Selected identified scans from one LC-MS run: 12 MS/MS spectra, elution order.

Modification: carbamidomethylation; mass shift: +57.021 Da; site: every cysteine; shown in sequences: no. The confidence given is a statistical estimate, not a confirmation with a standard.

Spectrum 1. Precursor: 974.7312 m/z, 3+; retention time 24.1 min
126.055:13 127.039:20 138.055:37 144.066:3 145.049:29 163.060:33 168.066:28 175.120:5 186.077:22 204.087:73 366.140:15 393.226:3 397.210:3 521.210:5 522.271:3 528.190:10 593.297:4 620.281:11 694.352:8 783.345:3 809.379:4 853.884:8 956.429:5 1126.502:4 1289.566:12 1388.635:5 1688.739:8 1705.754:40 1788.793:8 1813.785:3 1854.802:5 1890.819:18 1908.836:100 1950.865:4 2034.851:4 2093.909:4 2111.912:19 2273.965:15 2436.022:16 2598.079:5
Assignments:
y1	175.120
y3	393.226
y4	522.271
y5	593.297
y6	694.352
y7	809.379
b5	521.210
b6	620.281
b7	783.345
ox HexNAc fragment	138.055
ox HexNAc fragment	144.066
ox HexNAc-2H2O	168.066
ox HexNAc-H2O	186.077
ox HexNAc	204.087
ox HexHexNAc	366.140
ox Hex2HexNAc	528.190
Y0	1705.754
Y1	1908.836
Y2	2111.912
Y3	2273.965
Y4	2436.022
Y5	2598.079
Candidate sequences: {"GPDNHVYN(+1216.42)DTAEFAR": 0.90}
Calculated monoisotopic mass: 2921.1721 Da; Mass error: -0.1 ppm; Share of listed intensity explained: 70%; Protein match: Lipoprotein (A0A1Z5KX70); Position in protein: 825-839

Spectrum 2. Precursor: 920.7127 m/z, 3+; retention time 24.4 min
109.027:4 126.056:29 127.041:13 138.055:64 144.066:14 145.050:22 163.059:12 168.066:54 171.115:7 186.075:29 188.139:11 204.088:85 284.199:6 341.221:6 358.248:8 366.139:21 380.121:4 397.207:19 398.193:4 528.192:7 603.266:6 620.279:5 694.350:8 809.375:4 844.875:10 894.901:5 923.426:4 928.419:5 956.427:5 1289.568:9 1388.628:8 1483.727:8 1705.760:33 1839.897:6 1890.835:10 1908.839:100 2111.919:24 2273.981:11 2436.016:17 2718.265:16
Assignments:
y6	694.350
y7	809.375
y8	923.426
b6	620.279
ox HexNAc fragment	138.055
ox HexNAc fragment	144.066
ox HexNAc-2H2O	168.066
ox HexNAc-H2O	186.075
ox HexNAc	204.088
ox HexHexNAc	366.139
ox Hex2HexNAc	528.192
Y0	1705.760
Y1	1908.839
Y2	2111.919
Y3	2273.981
Y4	2436.016
Candidate sequences: {"GPDNHVYN(+1054.37)DTAEFAR": 0.90}
Calculated monoisotopic mass: 2759.1193 Da; Mass error: -1.1 ppm; Share of listed intensity explained: 67%; Protein match: Lipoprotein (A0A1Z5KX70); Position in protein: 825-839

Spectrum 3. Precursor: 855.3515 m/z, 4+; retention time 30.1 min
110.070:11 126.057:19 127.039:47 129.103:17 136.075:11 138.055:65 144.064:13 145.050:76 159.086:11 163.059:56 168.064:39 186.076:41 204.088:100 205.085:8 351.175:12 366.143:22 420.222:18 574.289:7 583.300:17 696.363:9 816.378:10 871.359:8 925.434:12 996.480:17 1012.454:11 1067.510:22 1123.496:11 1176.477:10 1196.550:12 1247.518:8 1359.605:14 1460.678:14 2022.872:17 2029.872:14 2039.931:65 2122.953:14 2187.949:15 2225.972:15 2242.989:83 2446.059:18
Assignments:
y3	420.222
y5	696.363
y7	925.434
y8	996.480
y9	1067.510
y10	1196.550
y11	1359.605
b3	351.175
y1-H2O	129.103
ox HexNAc fragment	138.055
ox HexNAc fragment	144.064
ox HexNAc-2H2O	168.064
ox HexNAc-H2O	186.076
ox HexNAc	204.088
Y1	2242.989
Y2	2446.059
immonium H	110.070
immonium Y	136.075
Candidate sequences: {"VNHN(+1378.48)DTYEAANDIYSWK": 0.90}
Calculated monoisotopic mass: 3417.3778 Da; Mass error: -0.3 ppm; Share of listed intensity explained: 52%; Protein match: Phospholipase A2 (M9W8K4); Position in protein: 230-246

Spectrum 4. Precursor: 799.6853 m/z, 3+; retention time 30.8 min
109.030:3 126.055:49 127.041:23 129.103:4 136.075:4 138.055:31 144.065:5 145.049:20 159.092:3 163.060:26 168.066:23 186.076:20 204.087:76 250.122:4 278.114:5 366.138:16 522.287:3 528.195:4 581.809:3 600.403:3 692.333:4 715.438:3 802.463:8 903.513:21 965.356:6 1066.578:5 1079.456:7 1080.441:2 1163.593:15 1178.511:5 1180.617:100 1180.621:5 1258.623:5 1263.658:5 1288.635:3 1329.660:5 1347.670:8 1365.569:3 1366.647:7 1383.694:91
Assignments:
y6	600.403
y7	715.438
y8	802.463
y9	903.513
y10	1066.578
b2	278.114
y1-H2O	129.103
a2	250.122
ox HexNAc fragment	138.055
ox HexNAc fragment	144.065
ox HexNAc-2H2O	168.066
ox HexNAc-H2O	186.076
ox HexNAc	204.087
ox HexHexNAc	366.138
ox Hex2HexNAc	528.195
Y0	1180.621
Y1	1383.694
immonium Y	136.075
Candidate sequences: {"N(+1216.42)YTSDALGLVK": 0.90}
Calculated monoisotopic mass: 2396.0364 Da; Mass error: -1.0 ppm; Share of listed intensity explained: 52%; Protein match: TEP1-F (Q8IT76); Position in protein: 402-412

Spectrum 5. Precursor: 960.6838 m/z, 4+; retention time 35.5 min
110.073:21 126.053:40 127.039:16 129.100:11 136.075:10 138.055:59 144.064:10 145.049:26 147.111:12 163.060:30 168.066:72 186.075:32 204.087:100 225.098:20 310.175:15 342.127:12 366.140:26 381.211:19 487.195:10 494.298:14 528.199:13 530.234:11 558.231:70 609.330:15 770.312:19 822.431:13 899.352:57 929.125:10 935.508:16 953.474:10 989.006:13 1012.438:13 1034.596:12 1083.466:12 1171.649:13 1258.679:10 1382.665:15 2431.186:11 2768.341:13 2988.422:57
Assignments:
y1	147.111
y2	310.175
y3	381.211
y4	494.298
y5	609.330
y7	822.431
y8	935.508
y9	1034.596
y10	1171.649
y11	1258.679
b2	225.098
b4	487.195
b5	558.231
b7	770.312
b8	899.352
b9	1012.438
b10	1083.466
a5	530.234
ox HexNAc fragment	138.055
ox HexNAc fragment	144.064
ox HexNAc-2H2O	168.066
ox HexNAc-H2O	186.075
ox HexNAc	204.087
ox HexHexNAc	366.140
ox Hex2HexNAc	528.199
Y0^3+	929.125
Y1	2988.422
internal PDE	342.127
immonium H	110.073
immonium Y	136.075
Candidate sequences: {"HSDFAPDEIAAGN(+1054.37)TTSHVLNVDLAYK": 0.90}
Calculated monoisotopic mass: 3838.7055 Da; Mass error: +0.1 ppm; Share of listed intensity explained: 81%

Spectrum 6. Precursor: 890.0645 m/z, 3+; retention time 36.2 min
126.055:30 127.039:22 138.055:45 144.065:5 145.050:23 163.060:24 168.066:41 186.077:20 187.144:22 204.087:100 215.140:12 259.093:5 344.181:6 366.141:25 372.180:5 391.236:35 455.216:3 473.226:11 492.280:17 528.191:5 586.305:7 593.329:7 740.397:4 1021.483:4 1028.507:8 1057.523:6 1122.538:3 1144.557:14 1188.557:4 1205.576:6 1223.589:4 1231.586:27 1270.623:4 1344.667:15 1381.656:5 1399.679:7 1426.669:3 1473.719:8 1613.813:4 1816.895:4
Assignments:
y3	391.236
y4	492.280
y5	593.329
y6	740.397
y9	1028.507
y11	1270.623
y12	1399.679
b2	215.140
b3	344.181
b4	473.226
b5	586.305
b9	1021.483
b10	1122.538
b11	1223.589
y12-H2O	1381.656
b4-H2O	455.216
b11-H2O	1205.576
a2	187.144
ox HexNAc fragment	138.055
ox HexNAc fragment	144.065
ox HexNAc-2H2O	168.066
ox HexNAc-H2O	186.077
ox HexNAc	204.087
ox HexHexNAc	366.141
ox Hex2HexNAc	528.191
Y0	1613.813
Y1	1816.895
internal EE	259.093
internal IEE	372.180
Candidate sequences: {"TIEELSSN(+1054.37)FTTPFK": 0.90}
Calculated monoisotopic mass: 2667.1685 Da; Mass error: +1.2 ppm; Share of listed intensity explained: 71%

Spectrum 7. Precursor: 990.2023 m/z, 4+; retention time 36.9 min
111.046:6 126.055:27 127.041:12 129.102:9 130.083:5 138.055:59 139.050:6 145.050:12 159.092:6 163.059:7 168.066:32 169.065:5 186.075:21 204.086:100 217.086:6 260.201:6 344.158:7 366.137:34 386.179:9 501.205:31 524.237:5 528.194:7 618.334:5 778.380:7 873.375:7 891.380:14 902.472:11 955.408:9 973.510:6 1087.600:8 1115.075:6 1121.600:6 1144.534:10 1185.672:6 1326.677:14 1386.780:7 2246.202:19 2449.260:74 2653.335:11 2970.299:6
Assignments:
y2	260.201
y7	902.472
y8	973.510
y10	1185.672
b5	618.334
y1-H2O	129.102
ox HexNAc fragment	138.055
ox HexNAc-2H2O	168.066
ox HexNAc-H2O	186.075
ox HexNAc	204.086
ox HexHexNAc	366.137
ox Hex2HexNAc	528.194
Y2^2+	1326.677
Y0	2246.202
Y1	2449.260
Candidate sequences: {"LLNYNNESLVLAHQVYDIK plus an N-glycan near 1712 Da; its composition is open": 0.90}

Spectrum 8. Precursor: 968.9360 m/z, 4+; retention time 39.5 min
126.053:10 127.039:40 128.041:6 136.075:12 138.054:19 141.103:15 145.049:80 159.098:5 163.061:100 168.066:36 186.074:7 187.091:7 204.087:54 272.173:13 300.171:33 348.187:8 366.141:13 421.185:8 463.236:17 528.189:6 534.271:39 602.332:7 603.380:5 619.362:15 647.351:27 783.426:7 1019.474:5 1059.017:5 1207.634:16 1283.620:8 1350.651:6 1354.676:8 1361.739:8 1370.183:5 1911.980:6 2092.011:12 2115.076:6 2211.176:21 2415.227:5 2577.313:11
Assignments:
y5	603.380
y12	1361.739
b2	300.171
b3	463.236
b4	534.271
b5	647.351
a2	272.173
a5	619.362
ox HexNAc fragment	138.054
ox HexNAc-2H2O	168.066
ox HexNAc-H2O	186.074
ox HexNAc	204.087
ox HexHexNAc	366.141
ox Hex2HexNAc	528.189
Y2^2+	1207.634
Y1	2211.176
internal WYA	421.185
immonium Y	136.075
Candidate sequences: {"LWYALPIAAYN(+1864.63)ETINKK": 0.90}
Calculated monoisotopic mass: 3871.7171 Da; Mass error: -0.6 ppm; Share of listed intensity explained: 49%; Protein match: Vitellogenin-1 (A0A1Z5LIL2); Position in protein: 218-234

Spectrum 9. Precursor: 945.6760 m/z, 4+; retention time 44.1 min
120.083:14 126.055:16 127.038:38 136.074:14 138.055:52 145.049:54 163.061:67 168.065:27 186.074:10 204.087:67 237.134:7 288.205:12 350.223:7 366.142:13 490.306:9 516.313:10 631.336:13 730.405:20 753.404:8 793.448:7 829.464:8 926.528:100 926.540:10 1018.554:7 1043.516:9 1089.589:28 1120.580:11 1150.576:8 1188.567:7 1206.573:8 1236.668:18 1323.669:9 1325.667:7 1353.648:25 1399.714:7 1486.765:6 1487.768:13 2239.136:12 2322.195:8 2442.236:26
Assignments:
y2	288.205
y4	516.313
y5	631.336
y6	730.405
y7	829.464
y8	926.528
y9	1089.589
y10	1236.668
y11	1399.714
y12	1486.765
b2	237.134
b3	350.223
b7	753.404
b10	1150.576
ox HexNAc fragment	138.055
ox HexNAc-2H2O	168.065
ox HexNAc-H2O	186.074
ox HexNAc	204.087
ox HexHexNAc	366.142
Y0	2239.136
Y1	2442.236
immonium F	120.083
immonium Y	136.074
Candidate sequences: {"VHLAAN(+1540.53)FSYFYPVVDVELR": 0.90}
Calculated monoisotopic mass: 3778.6759 Da; Mass error: -0.3 ppm; Share of listed intensity explained: 61%; Protein match: Vitellogenin-1 (A0A1Z5LIL2); Position in protein: 893-911

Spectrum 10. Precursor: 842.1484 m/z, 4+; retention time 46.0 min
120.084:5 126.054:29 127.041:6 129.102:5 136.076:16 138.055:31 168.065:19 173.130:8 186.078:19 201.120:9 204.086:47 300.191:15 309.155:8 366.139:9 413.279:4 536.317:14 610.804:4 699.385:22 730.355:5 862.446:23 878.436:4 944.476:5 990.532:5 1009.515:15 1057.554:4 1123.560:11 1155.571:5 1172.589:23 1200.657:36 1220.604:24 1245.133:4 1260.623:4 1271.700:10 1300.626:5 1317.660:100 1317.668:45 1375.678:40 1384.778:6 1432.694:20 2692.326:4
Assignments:
y4	536.317
y5	699.385
y6	862.446
y7	1009.515
y8	1123.560
y9	1220.604
y9^2+	610.804
y10	1317.660
y11	1432.694
b6	730.355
b8	944.476
b9	1057.554
b10	1172.589
y10-NH3	1300.626
b10-NH3	1155.571
ox HexNAc fragment	138.055
ox HexNAc-2H2O	168.065
ox HexNAc-H2O	186.078
ox HexNAc	204.086
ox HexHexNAc	366.139
Y0^2+	1245.133
Y1	2692.326
internal PPN	309.155
immonium F	120.084
immonium Y	136.076
Candidate sequences: {"TAEKNWTLIDPPNFYYTFLR with an N-glycan of about 876 Da, composition not settled": 0.90}

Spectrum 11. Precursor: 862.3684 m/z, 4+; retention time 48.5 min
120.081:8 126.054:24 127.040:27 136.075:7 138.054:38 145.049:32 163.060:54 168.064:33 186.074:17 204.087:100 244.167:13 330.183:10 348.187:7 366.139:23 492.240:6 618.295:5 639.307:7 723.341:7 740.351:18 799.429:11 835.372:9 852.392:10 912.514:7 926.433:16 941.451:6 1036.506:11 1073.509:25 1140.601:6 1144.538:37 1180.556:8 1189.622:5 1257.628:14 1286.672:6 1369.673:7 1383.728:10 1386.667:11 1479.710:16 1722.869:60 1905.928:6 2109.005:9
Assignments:
y7	941.451
b3	348.187
b6	723.341
b7	852.392
b9	1036.506
b11	1369.673
b3-H2O	330.183
b7-NH3	835.372
ox HexNAc fragment	138.054
ox HexNAc-2H2O	168.064
ox HexNAc-H2O	186.074
ox HexNAc	204.087
ox HexHexNAc	366.139
Y0	1905.928
Y1	2109.005
immonium F	120.081
Candidate sequences: {"FSLFNNEIAFWTFN(+1540.53)R": 0.90}
Calculated monoisotopic mass: 3445.4495 Da; Mass error: -1.4 ppm; Share of listed intensity explained: 41%

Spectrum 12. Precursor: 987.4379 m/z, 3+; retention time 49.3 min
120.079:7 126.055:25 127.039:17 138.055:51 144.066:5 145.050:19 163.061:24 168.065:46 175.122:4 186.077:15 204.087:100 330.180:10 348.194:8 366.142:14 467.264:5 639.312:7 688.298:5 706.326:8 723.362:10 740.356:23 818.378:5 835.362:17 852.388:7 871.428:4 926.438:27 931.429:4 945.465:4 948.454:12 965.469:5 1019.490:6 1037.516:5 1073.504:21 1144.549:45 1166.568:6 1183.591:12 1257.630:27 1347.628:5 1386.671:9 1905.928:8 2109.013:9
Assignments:
y1	175.122
y5	723.362
b3	348.194
b7	852.388
b8	965.469
b10	1183.591
y8-NH3	1037.516
y14-NH3^2+	871.428
b3-H2O	330.180
b6-NH3	706.326
b7-NH3	835.362
b8-NH3	948.454
b9-NH3	1019.490
b10-NH3	1166.568
ox HexNAc fragment	138.055
ox HexNAc fragment	144.066
ox HexNAc-2H2O	168.065
ox HexNAc-H2O	186.077
ox HexNAc	204.087
ox HexHexNAc	366.142
Y0	1905.928
Y1	2109.013
immonium F	120.079
Candidate sequences: {"FSLFNNEIAFWTFN(+1054.37)R": 0.90}
Calculated monoisotopic mass: 2959.2910 Da; Mass error: +0.3 ppm; Share of listed intensity explained: 57%

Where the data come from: Organism of origin: Ornithodoros moubata. Saliva of adult Ornithodoros moubata ticks was analysed separately for females and males to characterise the salivary proteome. Three biological replicate saliva pools per sex were run by label-free DDA LC-MS/MS. The sample was digested using trypsin. Spectra were acquired on TripleTOF 6600.